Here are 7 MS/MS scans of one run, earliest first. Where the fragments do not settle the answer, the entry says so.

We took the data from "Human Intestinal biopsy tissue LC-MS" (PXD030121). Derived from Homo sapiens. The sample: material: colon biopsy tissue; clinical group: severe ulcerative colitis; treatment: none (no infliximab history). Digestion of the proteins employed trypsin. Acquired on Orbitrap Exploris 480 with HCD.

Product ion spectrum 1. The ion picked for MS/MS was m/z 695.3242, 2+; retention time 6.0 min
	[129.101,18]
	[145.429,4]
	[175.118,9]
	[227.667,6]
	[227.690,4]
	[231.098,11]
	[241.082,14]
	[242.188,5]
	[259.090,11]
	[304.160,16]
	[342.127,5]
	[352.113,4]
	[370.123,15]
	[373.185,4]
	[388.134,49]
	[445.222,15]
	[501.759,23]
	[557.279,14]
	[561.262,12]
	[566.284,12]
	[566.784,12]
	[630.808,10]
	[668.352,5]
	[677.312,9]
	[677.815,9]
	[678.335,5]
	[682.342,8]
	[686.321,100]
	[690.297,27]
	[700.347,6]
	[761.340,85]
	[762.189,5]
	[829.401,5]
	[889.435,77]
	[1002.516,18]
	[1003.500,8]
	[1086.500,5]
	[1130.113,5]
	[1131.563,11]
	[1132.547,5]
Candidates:
- EEEIKAEQEER [very high, 99%]
Calculated monoisotopic mass: 1388.6420 Da | Organism: Homo sapiens
Peaks accounted for: 686.321 parent-H2O++; 761.340 y6; 889.435 y7; 388.134 b3; 690.297 y5; 501.759 y8++; 1002.516 y8; 304.160 y2; 445.222 y7++; 370.123 b3-H2O; 241.082 b2-H2O; 557.279 y9-H2O++; 561.262 y4; 566.784 y9++ iso1; 566.284 y9++; 1131.563 y9; 231.098 a2; 259.090 b2; 630.808 y10++; 175.118 y1; 682.342 b6-H2O; 700.347 b6; 1086.500 b9; 829.401 b7; 242.188 int(IK)

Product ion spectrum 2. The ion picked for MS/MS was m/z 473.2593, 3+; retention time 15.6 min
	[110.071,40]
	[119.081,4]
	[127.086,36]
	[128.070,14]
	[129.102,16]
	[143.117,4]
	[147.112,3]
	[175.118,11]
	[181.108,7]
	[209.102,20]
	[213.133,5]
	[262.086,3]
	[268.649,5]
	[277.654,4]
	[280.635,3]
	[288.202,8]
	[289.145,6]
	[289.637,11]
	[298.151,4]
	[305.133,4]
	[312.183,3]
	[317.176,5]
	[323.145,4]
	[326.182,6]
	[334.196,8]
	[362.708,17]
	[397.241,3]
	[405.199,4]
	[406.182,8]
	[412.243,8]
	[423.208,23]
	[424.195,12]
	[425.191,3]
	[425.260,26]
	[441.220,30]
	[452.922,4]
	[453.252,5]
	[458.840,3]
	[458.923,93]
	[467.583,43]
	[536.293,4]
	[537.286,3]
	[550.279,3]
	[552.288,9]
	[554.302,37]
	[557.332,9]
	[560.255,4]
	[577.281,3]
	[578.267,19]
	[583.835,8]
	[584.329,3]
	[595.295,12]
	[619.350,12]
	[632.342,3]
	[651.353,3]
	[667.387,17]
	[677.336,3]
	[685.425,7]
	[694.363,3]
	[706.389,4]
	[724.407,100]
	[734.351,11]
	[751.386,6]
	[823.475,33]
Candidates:
- HANTK(carb)VGLEHLR [high, 90%]
Calculated monoisotopic mass: 1416.7586 Da | Organism: Homo sapiens
Peaks accounted for: 724.407 y6; 467.583 parent-NH3+++; 110.071 immonium H; 554.302 y4; 823.475 y7; 425.260 y3; 209.102 b2; 578.267 b5-NH3; 362.708 y6++; 667.387 y5; 424.195 b4; 595.295 b5; 175.118 y1; 734.351 b7-NH3; 289.637 b5-NH3++; 288.202 y2; 412.243 y7++; 406.182 b4-H2O; 334.196 y5++; 181.108 a2; 751.386 b7; 289.145 b5-H2O++; 268.649 y4-H2O++; 213.133 y3++; 305.133 b3-H2O; 706.389 y6-H2O; 536.293 y4-H2O; 323.145 b3; 277.654 y4++; 298.151 b5++; 677.336 b6-NH3; 632.342 y11-NH3++; 577.281 b5-H2O; 694.363 b6

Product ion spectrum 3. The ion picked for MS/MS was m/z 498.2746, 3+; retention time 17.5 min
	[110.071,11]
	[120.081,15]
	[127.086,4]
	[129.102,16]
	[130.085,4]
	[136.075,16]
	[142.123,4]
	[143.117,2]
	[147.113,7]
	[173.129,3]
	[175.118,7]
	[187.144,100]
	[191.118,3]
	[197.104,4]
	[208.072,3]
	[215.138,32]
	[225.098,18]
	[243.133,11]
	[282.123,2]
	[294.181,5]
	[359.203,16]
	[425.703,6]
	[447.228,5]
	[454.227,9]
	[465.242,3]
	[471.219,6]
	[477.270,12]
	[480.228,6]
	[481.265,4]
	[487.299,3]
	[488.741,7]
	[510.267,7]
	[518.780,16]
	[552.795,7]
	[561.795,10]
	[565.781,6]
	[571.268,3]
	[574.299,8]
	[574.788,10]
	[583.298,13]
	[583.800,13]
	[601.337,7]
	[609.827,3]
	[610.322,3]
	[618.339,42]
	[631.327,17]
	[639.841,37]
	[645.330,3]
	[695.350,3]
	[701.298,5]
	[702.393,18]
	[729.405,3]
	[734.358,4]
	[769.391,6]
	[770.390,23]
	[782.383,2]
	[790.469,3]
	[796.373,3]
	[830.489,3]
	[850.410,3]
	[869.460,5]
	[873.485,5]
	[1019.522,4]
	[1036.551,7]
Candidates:
- TIIEYK(carb)TNKPSR [high, 90%]
Calculated monoisotopic mass: 1491.8045 Da | Organism: Homo sapiens
Peaks accounted for: 187.144 a2; 639.841 y10++; 215.138 b2; 702.393 y6; 631.327 y10-NH3++; 359.203 y3; 136.075 immonium Y; 518.780 y8++; 583.800 y9++ iso1; 583.298 y9++; 243.133 int(IE); 574.788 y9-NH3++; 574.299 y9-H2O++; 510.267 y8-NH3++; 601.337 y5; 1036.551 y8; 175.118 y1; 873.485 y7; 1019.522 y8-NH3; 487.299 y4

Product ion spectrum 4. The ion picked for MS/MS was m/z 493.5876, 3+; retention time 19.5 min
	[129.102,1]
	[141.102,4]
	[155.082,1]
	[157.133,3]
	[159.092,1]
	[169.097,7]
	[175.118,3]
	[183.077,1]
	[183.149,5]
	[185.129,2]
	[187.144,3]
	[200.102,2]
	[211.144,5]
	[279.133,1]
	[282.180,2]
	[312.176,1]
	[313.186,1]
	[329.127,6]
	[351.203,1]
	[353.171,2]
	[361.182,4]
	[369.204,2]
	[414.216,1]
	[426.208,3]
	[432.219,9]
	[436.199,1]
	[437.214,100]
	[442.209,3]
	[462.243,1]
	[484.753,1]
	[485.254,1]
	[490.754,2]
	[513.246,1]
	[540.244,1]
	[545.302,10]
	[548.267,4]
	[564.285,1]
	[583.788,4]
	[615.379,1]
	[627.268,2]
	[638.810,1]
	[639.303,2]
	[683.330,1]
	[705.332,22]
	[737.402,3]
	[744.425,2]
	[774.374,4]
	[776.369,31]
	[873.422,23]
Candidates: unidentified

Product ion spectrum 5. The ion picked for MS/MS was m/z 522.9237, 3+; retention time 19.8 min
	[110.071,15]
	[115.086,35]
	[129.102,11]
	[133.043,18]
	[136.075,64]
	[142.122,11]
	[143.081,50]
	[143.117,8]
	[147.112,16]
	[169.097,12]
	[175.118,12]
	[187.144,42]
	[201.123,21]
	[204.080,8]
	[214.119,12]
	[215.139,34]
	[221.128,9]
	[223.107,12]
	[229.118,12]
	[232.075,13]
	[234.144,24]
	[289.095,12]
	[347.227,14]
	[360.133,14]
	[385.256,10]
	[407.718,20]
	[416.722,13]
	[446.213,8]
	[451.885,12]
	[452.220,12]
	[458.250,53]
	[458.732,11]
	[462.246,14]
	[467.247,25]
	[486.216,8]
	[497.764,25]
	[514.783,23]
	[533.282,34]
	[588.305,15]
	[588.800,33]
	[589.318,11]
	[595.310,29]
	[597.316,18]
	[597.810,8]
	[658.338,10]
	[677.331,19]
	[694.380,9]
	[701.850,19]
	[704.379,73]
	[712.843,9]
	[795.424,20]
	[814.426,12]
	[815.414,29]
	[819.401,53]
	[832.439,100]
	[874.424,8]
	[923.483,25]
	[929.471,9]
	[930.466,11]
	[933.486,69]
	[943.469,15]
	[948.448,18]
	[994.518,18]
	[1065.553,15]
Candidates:
- AAAC(cam)QAAGATVHPWR [very high, 99%]
Calculated monoisotopic mass: 1565.7521 Da | Organism: Homo sapiens
Peaks accounted for: 458.250 y3; 143.081 b2; 115.086 a2; 533.282 y10++; 588.800 y11-NH3++; 595.310 y4; 497.764 y9++; 923.483 y8; 795.424 y6; 677.331 y12++; 994.518 y9; 597.316 y11++; 133.043 immonium C(cam); 110.071 immonium H; 1065.553 y10; 588.305 y11-H2O++; 462.246 y8++; 360.133 int(AC(cam)Q); 452.220 y12+++ iso1; 175.118 y1; 214.119 b3; 451.885 y12+++; 694.380 y5; 712.843 y13++

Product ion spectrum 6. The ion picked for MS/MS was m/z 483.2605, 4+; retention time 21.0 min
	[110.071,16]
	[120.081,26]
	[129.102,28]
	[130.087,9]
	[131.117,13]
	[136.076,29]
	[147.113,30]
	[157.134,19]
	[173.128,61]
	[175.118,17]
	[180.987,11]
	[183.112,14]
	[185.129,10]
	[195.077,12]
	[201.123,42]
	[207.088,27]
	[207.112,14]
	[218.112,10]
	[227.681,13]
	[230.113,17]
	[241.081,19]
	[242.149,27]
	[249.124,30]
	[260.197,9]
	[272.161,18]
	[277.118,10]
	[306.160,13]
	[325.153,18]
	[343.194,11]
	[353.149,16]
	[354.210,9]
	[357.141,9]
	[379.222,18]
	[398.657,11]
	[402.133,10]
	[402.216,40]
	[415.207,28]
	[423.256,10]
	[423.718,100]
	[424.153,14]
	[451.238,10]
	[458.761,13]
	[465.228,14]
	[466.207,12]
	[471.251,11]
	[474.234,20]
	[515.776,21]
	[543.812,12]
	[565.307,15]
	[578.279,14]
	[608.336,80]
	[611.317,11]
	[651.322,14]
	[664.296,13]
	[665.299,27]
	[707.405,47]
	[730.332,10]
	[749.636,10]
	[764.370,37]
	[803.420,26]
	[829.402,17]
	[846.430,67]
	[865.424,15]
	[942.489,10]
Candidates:
- LQTQASATVAIPK(carb)EHHR [high, 85%]
Calculated monoisotopic mass: 1929.0181 Da | Organism: Homo sapiens
Peaks accounted for: 423.718 y6++; 846.430 y6; 415.207 y6-NH3++; 242.149 b2; 515.776 y8++; 272.161 int(ATV); 230.113 int(ASA); 175.118 y1; 829.402 y6-NH3; 110.071 immonium H; 565.307 y9++; 578.279 y4; 471.251 b4; 611.317 b6-H2O; 343.194 b3; 942.489 y7-NH3

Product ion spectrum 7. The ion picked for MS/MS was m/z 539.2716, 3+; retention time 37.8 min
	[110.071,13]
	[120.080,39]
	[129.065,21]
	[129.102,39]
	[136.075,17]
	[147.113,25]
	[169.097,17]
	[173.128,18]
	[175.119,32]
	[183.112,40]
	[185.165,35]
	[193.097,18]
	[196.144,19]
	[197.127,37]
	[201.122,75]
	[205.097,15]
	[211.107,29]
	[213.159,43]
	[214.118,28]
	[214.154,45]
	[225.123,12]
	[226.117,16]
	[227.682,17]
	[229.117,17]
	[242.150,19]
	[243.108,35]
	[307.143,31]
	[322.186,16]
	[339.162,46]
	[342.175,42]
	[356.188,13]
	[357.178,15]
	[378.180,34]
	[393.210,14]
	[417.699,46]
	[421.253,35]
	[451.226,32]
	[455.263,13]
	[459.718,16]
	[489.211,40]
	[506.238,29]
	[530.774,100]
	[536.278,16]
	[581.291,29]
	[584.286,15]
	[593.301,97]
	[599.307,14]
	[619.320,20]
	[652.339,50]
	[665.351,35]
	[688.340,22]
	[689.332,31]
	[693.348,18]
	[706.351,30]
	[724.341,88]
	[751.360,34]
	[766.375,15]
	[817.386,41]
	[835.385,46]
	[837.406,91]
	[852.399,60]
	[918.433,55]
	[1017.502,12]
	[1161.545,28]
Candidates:
- VNQIGSVT(-h2o)ESIQAC(cam)K [low, 40%]
- VNQIGSVT(-h2o)ESLQAC(cam)K [low, 40%]
- VNQIGSVTE(-h2o)SIQAC(cam)K [very low, 10%]
Peaks accounted for under the best match: 918.433 y8; 835.385 y7; 342.175 b3; 817.386 y7-H2O; 489.211 y4-NH3; 129.102 y1-H2O; 378.180 y3; 307.143 y2; 689.332 y6-NH3; 706.351 y6; 506.238 y4; 1161.545 y11; 214.118 b2; 147.113 y1; 688.340 y6-H2O; 619.320 y5; 693.348 y13-NH3++; 459.718 y8++; 599.307 b6; 455.263 b4; 1017.502 y9